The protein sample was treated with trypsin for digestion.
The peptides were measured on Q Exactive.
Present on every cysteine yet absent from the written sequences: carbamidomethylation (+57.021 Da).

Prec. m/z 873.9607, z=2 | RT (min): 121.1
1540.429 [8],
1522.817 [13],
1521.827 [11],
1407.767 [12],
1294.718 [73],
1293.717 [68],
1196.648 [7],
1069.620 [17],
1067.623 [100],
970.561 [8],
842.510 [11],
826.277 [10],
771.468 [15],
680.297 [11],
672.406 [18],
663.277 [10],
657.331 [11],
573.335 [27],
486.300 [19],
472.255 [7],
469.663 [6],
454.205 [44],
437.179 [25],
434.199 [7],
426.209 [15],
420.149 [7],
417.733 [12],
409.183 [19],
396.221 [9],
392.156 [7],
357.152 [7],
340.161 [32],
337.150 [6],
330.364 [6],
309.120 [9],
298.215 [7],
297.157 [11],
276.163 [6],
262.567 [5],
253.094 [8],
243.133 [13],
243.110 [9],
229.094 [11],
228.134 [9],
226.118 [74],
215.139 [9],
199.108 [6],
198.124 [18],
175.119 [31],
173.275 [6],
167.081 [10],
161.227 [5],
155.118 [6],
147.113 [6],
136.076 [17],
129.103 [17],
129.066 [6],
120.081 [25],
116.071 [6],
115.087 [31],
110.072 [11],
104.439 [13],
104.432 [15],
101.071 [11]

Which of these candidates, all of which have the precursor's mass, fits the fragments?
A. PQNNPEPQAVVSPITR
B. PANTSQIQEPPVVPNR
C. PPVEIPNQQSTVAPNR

Option: A; peptide: PQNNPEPQAVVSPITR.

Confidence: 0.99
Fragment ions:
Imm-Q	101.071
y(1)	175.119
a(2)	198.124
internal IT	215.139
b(2)	226.118
internal NN	229.094
internal QN	243.110
y(2)	276.163
internal PQA	297.157
b(3)	340.161
internal QNN	357.152
internal PQAV	396.221
a(4)	426.209
b(4)-NH3	437.179
b(4)	454.205
y(4)	486.300
y(5)	573.335
b(6)-NH3	663.277
y(6)	672.406
b(6)	680.297
y(7)	771.468
y(8)	842.510
y(9)	970.561
y(10)	1067.623
y(11)	1196.648
y(12)	1293.717
y(12) isotope	1294.718
y(13)	1407.767
y(14)	1521.827
y(14) isotope	1522.817